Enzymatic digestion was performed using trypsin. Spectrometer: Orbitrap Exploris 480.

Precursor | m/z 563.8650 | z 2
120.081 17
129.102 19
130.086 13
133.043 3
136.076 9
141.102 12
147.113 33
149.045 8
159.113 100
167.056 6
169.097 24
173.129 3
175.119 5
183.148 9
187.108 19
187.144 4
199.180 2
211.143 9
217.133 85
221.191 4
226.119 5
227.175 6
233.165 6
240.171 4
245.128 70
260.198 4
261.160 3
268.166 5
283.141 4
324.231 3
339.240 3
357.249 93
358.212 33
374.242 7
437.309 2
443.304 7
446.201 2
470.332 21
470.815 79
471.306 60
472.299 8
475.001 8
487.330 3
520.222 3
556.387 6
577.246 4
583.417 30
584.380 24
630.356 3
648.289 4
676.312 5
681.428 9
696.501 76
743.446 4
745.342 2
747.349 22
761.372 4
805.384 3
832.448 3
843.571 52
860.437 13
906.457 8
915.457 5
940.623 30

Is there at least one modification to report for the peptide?
No, none to report.

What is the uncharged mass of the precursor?
From (m/z − 1.00728) × 2 we get 1125.715 Da.

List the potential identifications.
SVPFIIIPIK - very high

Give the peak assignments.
[(120.081, "imm F"), (129.102, "y1-H2O"), (130.086, "y1-NH3"), (147.113, "y1"), (159.113, "a2"), (169.097, "b2-H2O"), (183.148, "int(IP-CO)"), (187.108, "b2"), (199.180, "int(II-CO)"), (211.143, "int(IP)"), (217.133, "int(PF-CO)"), (227.175, "int(II)"), (233.165, "int(FI-CO)"), (245.128, "int(PF)"), (260.198, "y2"), (261.160, "int(FI)"), (324.231, "int(IIP)"), (339.240, "y3-H2O"), (357.249, "y3"), (358.212, "int(PFI)"), (374.242, "int(FII)"), (437.309, "int(IIIP)"), (470.332, "y4"), (470.815, "y8^2+"), (487.330, "int(FIII)"), (583.417, "y5"), (584.380, "int(PFIII)"), (696.501, "y6"), (843.571, "y7"), (940.623, "y8")]

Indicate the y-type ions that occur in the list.
y1, y2, y3, y4, y5, y6, y7 and y8.

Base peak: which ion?
That's a2 at m/z 159.113, in other words the first 2 residues (SV), charge 1+, minus CO.

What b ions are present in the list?
b2.